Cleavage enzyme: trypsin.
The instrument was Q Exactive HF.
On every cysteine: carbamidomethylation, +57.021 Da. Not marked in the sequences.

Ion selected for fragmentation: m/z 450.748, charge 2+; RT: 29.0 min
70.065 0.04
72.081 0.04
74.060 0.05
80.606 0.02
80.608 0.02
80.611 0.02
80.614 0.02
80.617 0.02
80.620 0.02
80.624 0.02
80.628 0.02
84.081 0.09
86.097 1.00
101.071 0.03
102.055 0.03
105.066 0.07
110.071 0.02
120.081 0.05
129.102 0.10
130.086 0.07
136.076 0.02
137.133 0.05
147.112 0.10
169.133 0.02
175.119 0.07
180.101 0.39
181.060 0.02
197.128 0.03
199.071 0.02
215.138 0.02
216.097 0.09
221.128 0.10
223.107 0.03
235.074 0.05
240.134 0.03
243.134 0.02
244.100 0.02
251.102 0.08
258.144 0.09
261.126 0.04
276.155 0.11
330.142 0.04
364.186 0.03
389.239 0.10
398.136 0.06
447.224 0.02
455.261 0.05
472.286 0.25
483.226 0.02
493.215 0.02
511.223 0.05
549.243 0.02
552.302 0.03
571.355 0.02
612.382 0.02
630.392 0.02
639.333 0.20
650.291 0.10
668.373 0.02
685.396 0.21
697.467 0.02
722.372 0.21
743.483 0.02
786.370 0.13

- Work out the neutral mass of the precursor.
  That works out to 899.481 Da: (m/z − 1.00728) × 2.

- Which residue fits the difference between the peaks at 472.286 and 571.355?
  It works out to 99.069, which fits valine (V) (residue mass 99.068).

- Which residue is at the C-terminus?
  That is arginine (R).

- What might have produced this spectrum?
  * SQNVPSLR, 0.95

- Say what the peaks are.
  {"P immonium": 70.065, "V immonium": 72.081, "L/I immonium": 86.097, "Q immonium": 101.071, "y1": 175.119, "b2-17": 199.071, "b2": 216.097, "b3": 330.142, "y4-17": 455.261, "y4": 472.286, "y5": 571.355, "y6-17": 668.373, "y6": 685.396}
Another precursor seems to contribute: IM[Oxidation]SYIEK, charge 2, m/z 450.23; its peaks: y1 147.112, b2 261.126, y2 276.155, y3 389.239, b4 511.223, y4 552.302, y5 639.333, y6 786.370